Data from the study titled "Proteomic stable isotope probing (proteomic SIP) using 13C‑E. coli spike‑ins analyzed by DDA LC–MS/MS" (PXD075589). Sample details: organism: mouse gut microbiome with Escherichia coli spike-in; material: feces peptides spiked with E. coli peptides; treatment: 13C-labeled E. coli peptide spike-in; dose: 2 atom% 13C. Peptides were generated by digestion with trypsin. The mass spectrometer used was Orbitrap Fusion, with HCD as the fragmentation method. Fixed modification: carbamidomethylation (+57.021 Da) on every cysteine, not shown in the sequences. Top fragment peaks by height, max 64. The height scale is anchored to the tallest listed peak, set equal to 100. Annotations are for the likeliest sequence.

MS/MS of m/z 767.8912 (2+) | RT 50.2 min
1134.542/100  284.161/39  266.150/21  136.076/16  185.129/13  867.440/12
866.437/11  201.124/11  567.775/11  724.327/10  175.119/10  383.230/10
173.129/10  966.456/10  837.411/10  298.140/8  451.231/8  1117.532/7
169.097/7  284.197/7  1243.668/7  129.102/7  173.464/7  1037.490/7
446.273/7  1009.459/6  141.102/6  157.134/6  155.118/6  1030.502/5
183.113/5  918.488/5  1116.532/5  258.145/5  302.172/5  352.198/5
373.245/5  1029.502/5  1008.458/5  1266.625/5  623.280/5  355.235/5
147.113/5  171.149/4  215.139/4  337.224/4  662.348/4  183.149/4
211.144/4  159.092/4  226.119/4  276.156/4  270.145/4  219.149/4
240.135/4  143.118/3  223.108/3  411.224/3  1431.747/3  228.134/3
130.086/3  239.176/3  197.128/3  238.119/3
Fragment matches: 175.119 is y(1)+; 451.231 is y(3)+; 623.280 is y(5)+; 724.327 is y(6)+; 837.411 is y(7)+; 966.456 is y(8)+; 1037.490 is y(9)+; 1134.542 is y(10)+; 567.775 is y(10)++; 201.124 is b(2)+; 302.172 is b(3)+; 1116.532 is y(10)-H2O+; 183.113 is b(2)-H2O+; 284.161 is b(3)-H2O+; 383.230 is b(4)-H2O+; 173.129 is a(2)+; 141.102 is internal-PA-CO; 169.097 is internal-PA; 197.128 is internal-VP; 215.139 is internal-IT; 298.140 is internal-PAE; 411.224 is internal-PAEI
ID: ISTVPAEITGDFER (99%)
Modified residues: none | Error: +0.2 ppm | Intensity explained: 54% | Bonds covered: 10 of 13 | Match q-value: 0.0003